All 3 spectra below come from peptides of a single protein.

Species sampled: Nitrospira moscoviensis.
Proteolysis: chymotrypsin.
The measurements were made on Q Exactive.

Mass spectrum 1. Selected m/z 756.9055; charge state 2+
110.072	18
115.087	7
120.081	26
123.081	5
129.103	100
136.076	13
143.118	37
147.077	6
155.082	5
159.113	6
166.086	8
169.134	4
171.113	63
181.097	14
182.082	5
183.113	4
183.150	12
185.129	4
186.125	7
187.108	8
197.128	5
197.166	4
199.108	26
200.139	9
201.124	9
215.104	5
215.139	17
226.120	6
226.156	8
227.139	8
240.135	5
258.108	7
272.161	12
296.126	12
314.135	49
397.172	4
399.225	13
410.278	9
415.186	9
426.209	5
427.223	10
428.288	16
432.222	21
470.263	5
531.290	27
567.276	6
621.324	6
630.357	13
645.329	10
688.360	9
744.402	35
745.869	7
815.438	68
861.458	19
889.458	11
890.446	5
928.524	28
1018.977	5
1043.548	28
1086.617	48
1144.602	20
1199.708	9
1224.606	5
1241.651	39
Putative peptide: GLTPTDIANVVREQ
Conf.: confident, 99%
Other contenders: nothing close
Peak annotations:
147.077  y1
432.222  y3
531.290  y4
630.357  y5
744.402  y6
815.438  y7
928.524  y8
1043.548  y9
1144.602  y10
1241.651  y11
621.324  y11 2+
171.113  b2
272.161  b3
470.263  b5
258.108  y2-H2O
567.276  b6-H2O
143.118  a2
181.097  internal TP-H2O
185.129  internal IA
197.128  internal LT-H2O
199.108  internal TP
215.139  internal LT
296.126  internal PTD-H2O
314.135  internal PTD
415.186  internal TPTD
427.223  internal PTDI

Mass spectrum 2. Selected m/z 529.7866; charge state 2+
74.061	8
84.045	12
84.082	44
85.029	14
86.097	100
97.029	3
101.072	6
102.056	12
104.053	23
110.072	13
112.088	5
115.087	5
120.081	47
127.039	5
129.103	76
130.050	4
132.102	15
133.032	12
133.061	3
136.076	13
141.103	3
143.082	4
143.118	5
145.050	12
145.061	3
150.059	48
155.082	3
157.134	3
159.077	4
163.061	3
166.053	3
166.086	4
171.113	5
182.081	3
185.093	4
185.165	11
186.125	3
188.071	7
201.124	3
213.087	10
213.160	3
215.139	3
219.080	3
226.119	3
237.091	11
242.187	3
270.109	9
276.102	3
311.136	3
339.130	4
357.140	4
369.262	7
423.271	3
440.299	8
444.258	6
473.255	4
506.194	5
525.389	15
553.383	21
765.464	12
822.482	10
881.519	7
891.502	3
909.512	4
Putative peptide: IVRALPDGSM
Conf.: confident, 99%
Other contenders: nothing close
Peak annotations:
150.059  y1
237.091  y2
506.194  y5
213.160  b2
369.262  b3
440.299  b4
553.383  b5
765.464  b7
822.482  b8
909.512  b9
219.080  y2-H2O
276.102  y3-H2O
423.271  b4-NH3
891.502  b9-H2O
185.165  a2
525.389  a5
881.519  a9
270.109  internal PDG
357.140  internal PDGS
86.097  imm. L/I
104.053  imm. M
112.088  imm. R-NH3

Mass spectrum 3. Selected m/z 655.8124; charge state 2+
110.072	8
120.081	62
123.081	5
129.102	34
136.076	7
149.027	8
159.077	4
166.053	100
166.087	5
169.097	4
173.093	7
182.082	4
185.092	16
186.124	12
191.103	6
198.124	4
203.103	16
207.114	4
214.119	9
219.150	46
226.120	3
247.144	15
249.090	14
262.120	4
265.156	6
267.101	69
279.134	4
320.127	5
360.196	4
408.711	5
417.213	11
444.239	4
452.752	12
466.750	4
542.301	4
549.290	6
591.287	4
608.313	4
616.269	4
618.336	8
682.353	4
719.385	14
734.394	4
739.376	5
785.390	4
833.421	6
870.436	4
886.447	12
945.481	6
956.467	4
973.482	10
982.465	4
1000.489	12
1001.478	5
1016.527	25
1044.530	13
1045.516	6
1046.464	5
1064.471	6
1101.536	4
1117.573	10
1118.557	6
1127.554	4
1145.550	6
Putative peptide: VFNTRGPNSATM(+15.99)
Conf.: confident, 99%
Other contenders: nothing close
Peak annotations:
166.053  y1
267.101  y2
1064.471  y10
247.144  b2
618.336  b5
886.447  b8
973.482  b9
1044.530  b10
1145.550  b11
203.103  y2-CH4SO
249.090  y2-H2O
320.127  y3-H2O
785.390  y8-CH4SO
1046.464  y10-H2O
956.467  b9-NH3
1127.554  b11-H2O
219.150  a2
1016.527  a10
1117.573  a11
159.077  internal SA
173.093  internal AT
262.120  internal FN
120.081  imm. F

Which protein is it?
Multidrug efflux system protein (NITMOv2_0025, A0A0K2G6J6).

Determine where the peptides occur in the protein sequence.
GLTPTDIANVVREQ (199-212), IVRALPDGSM (252-261), VFNTRGPNSATM (614-625).

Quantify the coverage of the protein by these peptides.
36 of its 1084 residues (3%).